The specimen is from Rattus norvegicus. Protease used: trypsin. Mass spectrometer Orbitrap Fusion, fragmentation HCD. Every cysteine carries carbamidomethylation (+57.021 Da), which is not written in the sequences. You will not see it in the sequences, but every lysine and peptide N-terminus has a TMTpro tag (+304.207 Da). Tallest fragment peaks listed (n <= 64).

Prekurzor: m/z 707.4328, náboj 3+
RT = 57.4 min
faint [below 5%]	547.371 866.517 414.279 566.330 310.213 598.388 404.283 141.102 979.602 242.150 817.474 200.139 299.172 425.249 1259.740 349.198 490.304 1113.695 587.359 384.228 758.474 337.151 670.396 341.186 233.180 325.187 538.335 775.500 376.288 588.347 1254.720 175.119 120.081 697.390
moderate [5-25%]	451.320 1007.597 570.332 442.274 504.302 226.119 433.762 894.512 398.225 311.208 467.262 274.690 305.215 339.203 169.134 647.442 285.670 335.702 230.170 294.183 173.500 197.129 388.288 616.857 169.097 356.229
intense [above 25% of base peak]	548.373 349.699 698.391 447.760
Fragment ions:
141.10 → internal PA-CO
169.10 → internal PA
169.13 → internal PV-CO
197.13 → internal PV
226.12 → internal QP
242.15 → internal LQ
274.69 → y2 2+
285.67 → b2 2+
299.17 → internal GLQ
305.22 → intact tag
310.21 → internal PVL
325.19 → internal QPV
339.20 → internal LPAG
341.19 → b3-NH3 2+
349.70 → b3 2+
398.23 → b4 2+
414.28 → a1
442.27 → b1
447.76 → b5 2+
451.32 → y1
467.26 → internal PAGLQ
504.30 → b6 2+
548.37 → y2
566.33 → internal PAGLQV
570.33 → b2
588.35 → b8 2+
616.86 → b9 2+
647.44 → y3
670.40 → a3
698.39 → b3
758.47 → y4-NH3
775.50 → y4
866.52 → a5
894.51 → b5
979.60 → a6
1007.60 → b6
1113.70 → y8
Leading candidate: HQQPVLPAGLQVPK
Match confidence: 0.99
Also possible: n/a
Modifications: only the fixed ones | Molecular formula: C85[13C]14H164N22[15N]4O24 | Error: +0.1 ppm | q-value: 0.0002 | Protein: Exosome complex component 10 (Exosc10, D4A1X2) | Protein positions: 137-150 | Taxon: Rattus norvegicus